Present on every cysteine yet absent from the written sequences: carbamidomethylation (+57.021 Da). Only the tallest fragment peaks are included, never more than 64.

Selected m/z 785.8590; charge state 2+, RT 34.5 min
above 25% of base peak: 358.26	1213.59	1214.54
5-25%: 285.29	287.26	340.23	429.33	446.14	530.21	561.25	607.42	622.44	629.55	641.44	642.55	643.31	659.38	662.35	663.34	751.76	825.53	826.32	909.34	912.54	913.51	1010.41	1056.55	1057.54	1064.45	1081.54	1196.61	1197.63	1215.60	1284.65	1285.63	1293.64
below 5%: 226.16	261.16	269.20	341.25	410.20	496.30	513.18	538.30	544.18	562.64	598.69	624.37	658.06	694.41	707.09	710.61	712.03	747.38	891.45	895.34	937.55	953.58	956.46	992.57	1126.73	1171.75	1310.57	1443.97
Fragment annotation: 261.16 (y(2) +KN) | 561.25 (y(5) +DAN) | 662.35 (y(6) +T) | 825.53 (y(7) +Y) | 912.54 (y(8) +S) | 1213.59 (y(11) +PGF) | 607.42 (y(11)++) | 1284.65 (y(12) +A) | 707.09 (y(13)++ +Q) | 287.26 (b(3) +TGQ) | 358.26 (b(4) +A) | 659.38 (b(7) +PGF) | 909.34 (b(9) +SY) | 1010.41 (b(10) +T) | 1196.61 (b(12) +DA) | 1310.57 (b(13) +N) | 429.33 (y(4)-NH3) | 895.34 (y(8)-NH3) | 269.20 (b(3)-H2O) | 340.23 (b(4)-H2O) | 641.44 (b(7)-H2O) | 891.45 (b(9)-H2O) | 992.57 (b(10)-H2O) | 1293.64 (b(13)-NH3) | 663.34 (y(6) M+1) | 913.51 (y(8) M+1) | 1214.54 (y(11) M+1) | 1285.63 (y(12) M+1)
Matches:
- TGQAPGFSYTDANKN: confident
Elemental formula: C67H99N19O25
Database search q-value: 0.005
Precursor neutral mass: 1569.703 Da
Peptide ends: one end was not made by the enzyme
Order not fixed by the main ion series: T1-G2, P5-F7, D11-A12, K14-N15

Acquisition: This sample is of Sus scrofa domesticus origin. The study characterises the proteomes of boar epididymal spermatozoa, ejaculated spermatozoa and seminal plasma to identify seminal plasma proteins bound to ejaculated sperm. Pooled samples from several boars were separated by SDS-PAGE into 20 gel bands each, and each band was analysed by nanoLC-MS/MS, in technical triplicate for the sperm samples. The sample: strain: Pietrain; material: epididymal spermatozoa; health: mature fertile; fraction: gel band 19; extract: SDS extraction, SDS-PAGE in-gel tryptic digest. Digestion enzyme: trypsin. Fragmentation by CID; spectra measured on LTQ Orbitrap Velos. Fragments were measured at unit resolution, so match them within 0.5 m/z.